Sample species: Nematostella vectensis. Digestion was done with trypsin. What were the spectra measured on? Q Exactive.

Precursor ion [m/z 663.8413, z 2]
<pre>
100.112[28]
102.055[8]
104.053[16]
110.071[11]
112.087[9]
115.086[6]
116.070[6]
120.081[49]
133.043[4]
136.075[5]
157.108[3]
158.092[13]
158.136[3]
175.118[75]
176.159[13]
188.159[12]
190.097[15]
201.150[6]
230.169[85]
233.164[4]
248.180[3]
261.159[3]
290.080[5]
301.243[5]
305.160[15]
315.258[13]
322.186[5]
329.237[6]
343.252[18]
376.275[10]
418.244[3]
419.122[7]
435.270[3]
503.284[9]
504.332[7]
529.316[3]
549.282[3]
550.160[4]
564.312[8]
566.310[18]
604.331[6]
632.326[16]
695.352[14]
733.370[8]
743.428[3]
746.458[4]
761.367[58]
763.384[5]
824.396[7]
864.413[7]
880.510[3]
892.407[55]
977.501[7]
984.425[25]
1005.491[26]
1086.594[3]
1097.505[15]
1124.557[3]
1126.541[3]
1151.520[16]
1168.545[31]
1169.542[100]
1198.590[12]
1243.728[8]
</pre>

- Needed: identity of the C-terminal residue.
  R = arginine.

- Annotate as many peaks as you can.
  175.118 -> y1; 322.186 -> y2; 435.270 -> y3; 566.310 -> y4; 695.352 -> y5; 824.396 -> y6; 984.425 -> y7; 343.252 -> b1; 503.284 -> b2; 632.326 -> b3; 761.367 -> b4; 892.407 -> b5; 1005.491 -> b6; 157.108 -> y1-H2O; 158.092 -> y1-NH3; 305.160 -> y2-NH3; 418.244 -> y3-NH3; 549.282 -> y4-NH3; 315.258 -> a1; 604.331 -> a3; 733.370 -> a4; 864.413 -> a5; 977.501 -> a6; 233.164 -> int(LF-CO); 261.159 -> int(LF); 290.080 -> int(C[+57.0215]E); 419.122 -> int(C[+57.0215]EE); 550.160 -> int(C[+57.0215]EEM); 102.055 -> imm(E); 104.053 -> imm(M); 112.087 -> imm(R-NH3); 120.081 -> imm(F); 133.043 -> imm(C(cam)); 230.169 -> whole tag

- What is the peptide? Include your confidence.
  [+229.1629]-LC[+57.0215]EEMLFR (confidence 99%)

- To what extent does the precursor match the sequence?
  theoretical_mz=663.8410; error=+0.4 ppm.

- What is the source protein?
  Metaxin glutathione S-transferase domain-containing protein (NEMVEDRAFT_v1g248646, A7T341), residues 100 to 107.

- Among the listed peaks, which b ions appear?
  b1, b2, b3, b4, b5 and b6.